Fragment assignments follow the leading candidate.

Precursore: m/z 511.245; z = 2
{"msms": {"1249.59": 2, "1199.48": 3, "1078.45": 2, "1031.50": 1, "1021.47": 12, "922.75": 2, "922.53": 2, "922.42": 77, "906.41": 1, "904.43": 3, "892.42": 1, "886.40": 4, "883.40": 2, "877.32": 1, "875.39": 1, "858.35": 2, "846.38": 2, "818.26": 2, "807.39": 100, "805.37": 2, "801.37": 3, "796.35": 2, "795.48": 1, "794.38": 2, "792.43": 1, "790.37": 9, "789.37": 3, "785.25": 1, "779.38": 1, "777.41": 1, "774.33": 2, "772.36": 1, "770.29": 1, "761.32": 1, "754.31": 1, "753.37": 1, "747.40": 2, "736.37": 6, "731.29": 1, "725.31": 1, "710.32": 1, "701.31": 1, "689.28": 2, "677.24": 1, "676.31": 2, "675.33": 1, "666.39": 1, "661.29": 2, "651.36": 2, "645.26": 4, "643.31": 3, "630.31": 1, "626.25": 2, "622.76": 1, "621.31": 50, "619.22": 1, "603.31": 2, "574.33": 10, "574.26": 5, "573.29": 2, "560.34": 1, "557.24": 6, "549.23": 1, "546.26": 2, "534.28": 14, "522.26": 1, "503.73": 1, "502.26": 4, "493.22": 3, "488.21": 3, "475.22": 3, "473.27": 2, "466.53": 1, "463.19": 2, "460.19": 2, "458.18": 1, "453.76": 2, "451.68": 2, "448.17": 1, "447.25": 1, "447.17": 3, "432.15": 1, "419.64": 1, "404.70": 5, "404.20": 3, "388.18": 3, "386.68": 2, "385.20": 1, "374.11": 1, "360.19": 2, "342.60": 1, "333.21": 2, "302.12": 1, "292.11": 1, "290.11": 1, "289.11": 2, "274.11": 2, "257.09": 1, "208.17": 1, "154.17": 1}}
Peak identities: y3 +VSK 333.21 | y4 +N 447.25 | y5 +S 534.28 | y6 +S 621.31 | y7 +W 807.39 | y7^2 404.20 | y8 +D 922.42 | b4 488.21 | b6 +SN 689.28 | b8 +VS 875.39 | y6-H2O 603.31 | y7-H2O 789.37 | y7-NH3 790.37 | y8-H2O 904.43 | b5-H2O 557.24 | b8-NH3 858.35 | a6 661.29 | WS internal 274.11 | SSN internal 289.11
First choice: VDWSSNVSK [secure]
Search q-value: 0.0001 | Source protein: Alanine--tRNA ligase (ALA1, A0A9W4U9F2) | Organism: Periconia digitata | Observed mass: 1020.475 Da | Order not shown by the fragments: V7-S8

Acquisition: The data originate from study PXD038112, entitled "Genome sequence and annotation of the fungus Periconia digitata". This one is from Periconia digitata. The digestion used trypsin. Acquired on timsTOF Pro.